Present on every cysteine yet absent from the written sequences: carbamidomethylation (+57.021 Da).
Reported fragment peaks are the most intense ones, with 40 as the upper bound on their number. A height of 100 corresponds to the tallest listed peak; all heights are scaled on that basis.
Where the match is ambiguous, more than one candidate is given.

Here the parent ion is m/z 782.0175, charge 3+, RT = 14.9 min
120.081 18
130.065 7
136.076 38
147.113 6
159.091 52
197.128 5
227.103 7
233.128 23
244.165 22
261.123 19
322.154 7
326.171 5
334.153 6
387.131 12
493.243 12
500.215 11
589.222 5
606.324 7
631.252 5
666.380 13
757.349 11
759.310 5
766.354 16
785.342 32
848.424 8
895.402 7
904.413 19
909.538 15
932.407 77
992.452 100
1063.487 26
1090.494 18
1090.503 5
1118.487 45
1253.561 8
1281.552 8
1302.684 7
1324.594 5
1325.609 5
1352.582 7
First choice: DDRDSPVFWYAPECLMQSK
Estimated probability: 99%
Mods: only the fixed ones
Chemical formula: C103H150N26O33S2
Calculated mass: 2343.0300 Da
Error: +0.3 ppm
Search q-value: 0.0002
Order not shown by the fragments: D1-S5, P6-V7, M16-S18
Peak identities: y1 +K 147.113, y4 +MQS 493.243, y5 +L 606.324, y6 +C 766.354, y7 +E 895.402, y8 +P 992.452, y9 +A 1063.487, b5 589.222, b7 +PV 785.342, b8 +F 932.407, b9 +W 1118.487, b10 +Y 1281.552, b11 +A 1352.582, a7 757.349, a8 904.413, a9 1090.494, a10 1253.561, a11 1324.594, internal PV 197.128, internal PE 227.103, internal FW 334.153, internal PEC 387.131, internal PECL 500.215, internal PECLM 631.252, internal PECLMQ 759.310, immonium F 120.081, immonium Y 136.076, immonium W 159.091

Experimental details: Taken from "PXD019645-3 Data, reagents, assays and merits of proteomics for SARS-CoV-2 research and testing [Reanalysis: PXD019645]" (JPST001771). Sample details: material: cells. For digestion, trypsin was used. The mass spectrometer used for acquisition was Orbitrap Fusion Lumos.